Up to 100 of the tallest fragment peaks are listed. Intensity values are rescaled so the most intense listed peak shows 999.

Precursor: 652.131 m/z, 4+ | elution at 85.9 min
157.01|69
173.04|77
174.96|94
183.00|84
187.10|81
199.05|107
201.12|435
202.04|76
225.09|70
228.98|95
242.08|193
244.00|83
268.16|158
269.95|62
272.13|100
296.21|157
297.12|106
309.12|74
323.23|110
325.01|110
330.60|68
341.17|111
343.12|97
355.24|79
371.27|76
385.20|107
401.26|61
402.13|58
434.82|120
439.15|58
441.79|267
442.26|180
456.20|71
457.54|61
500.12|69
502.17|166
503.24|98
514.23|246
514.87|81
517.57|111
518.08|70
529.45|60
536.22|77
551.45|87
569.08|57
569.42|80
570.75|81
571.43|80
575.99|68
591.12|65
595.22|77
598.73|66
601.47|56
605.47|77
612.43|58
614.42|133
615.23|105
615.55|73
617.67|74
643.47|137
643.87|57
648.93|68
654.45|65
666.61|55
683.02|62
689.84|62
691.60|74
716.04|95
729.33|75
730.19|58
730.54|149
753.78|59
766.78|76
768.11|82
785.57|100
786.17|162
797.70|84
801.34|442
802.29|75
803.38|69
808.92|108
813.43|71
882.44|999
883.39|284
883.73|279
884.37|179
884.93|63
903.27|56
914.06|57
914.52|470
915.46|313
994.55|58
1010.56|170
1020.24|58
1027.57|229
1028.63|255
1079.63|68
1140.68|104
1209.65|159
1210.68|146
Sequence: TIRTEEAILISLAALQPGLIQAGAR (prob. 99%)
Chemical formula: C115H201N33O35
Calculated mass: 2604.4963 Da
Protein match: 28S rRNA (uridine-N(3))-methyltransferase (SPOUT1, Q5T280)
Position in protein: 350-374
Precursor neutral mass: 2604.495 Da
Annotation: y1 (174.96), a2 (187.10), a3 (343.12), b3 (371.27), y9++ (441.79), y5 (502.17), b9++ (514.23), b10++ (570.75), b5 (601.47), b11++ (614.42), y14++ (689.84), b6 (730.54), y8 (785.57), b7 (801.34), b7 13C (802.29), y9 (882.44), y9 13C (883.39), y18++ (903.27), b8 (914.52), b8 13C (915.46), y10 (1010.56), b9 (1027.57), b10 (1140.68), b11-H2O (1209.65)

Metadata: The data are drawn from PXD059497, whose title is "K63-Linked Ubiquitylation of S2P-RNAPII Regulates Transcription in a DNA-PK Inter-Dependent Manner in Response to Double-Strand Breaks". Sample: Homo sapiens. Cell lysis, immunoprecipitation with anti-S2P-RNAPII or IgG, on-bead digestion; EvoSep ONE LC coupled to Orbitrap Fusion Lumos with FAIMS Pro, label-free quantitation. Experimental condition: strain: U2OS; material: cell lysate immunoprecipitate; treatment: untreated control; antibody: control IgG; extract: immunoprecipitation, on-bead digestion. The digestion used trypsin. Precursors were fragmented using HCD; instrument: Orbitrap Fusion Lumos. Fragment m/z values are accurate only to about 0.5.